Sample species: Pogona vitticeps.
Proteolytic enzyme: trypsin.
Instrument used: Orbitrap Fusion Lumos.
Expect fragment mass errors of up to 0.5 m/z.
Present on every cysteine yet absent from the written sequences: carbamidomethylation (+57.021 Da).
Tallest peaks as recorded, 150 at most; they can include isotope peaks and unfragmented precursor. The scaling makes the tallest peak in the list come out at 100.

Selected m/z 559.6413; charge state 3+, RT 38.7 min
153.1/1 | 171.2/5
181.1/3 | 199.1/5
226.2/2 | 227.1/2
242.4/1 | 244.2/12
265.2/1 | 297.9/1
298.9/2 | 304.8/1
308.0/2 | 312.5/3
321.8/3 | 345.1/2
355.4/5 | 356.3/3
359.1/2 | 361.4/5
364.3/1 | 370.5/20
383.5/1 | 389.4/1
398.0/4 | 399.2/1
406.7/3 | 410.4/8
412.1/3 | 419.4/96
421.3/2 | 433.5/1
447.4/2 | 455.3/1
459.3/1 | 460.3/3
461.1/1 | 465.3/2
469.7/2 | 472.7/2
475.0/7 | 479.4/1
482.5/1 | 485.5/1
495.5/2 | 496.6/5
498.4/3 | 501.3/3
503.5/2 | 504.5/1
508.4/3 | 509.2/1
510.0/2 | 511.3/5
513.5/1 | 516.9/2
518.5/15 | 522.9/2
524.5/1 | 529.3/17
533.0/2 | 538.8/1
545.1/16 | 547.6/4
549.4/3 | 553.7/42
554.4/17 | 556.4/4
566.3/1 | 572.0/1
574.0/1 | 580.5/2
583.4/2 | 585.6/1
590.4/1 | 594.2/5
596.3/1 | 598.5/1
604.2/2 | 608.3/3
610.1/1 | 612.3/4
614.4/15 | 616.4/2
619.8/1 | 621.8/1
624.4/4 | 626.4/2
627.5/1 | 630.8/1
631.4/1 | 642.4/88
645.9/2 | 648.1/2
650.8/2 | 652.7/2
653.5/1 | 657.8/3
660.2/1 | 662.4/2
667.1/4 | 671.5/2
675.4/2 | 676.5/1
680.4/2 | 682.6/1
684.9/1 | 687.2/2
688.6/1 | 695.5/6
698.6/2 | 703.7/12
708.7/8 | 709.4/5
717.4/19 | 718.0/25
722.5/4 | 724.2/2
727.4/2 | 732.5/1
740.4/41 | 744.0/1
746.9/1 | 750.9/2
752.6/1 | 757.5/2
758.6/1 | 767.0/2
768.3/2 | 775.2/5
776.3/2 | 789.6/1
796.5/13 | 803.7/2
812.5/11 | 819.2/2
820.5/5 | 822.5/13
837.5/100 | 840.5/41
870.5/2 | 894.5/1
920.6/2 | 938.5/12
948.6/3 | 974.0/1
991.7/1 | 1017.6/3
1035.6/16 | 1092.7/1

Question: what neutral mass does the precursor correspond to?
Taking the proton mass 1.00728 off the m/z and then multiplying by 3 gives 1675.902 Da.

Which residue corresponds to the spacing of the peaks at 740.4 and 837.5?
Delta = 97.1; match: proline (P) (residue mass 97.1).

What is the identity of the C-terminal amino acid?
The residue is lysine (K).

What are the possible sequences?
SRTPSLPTPPNREPK, probability 0.99

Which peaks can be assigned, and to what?
- 244.2: y2 or b2
- 370.5: b7++
- 410.4: y7-H2O++
- 419.4: y7++
- 518.5: y9++
- 529.3: y4 or b5
- 553.7: precursor-H2O+++
- 614.4: a6
- 624.4: b6-H2O
- 642.4: b6
- 667.1: y12++
- 717.4: y13++ or b13++
- 740.4: y6
- 812.5: a8
- 820.5: y7-NH3
- 822.5: b8-H2O
- 837.5: y7
- 840.5: b8
- 938.5: y8
- 1035.6: y9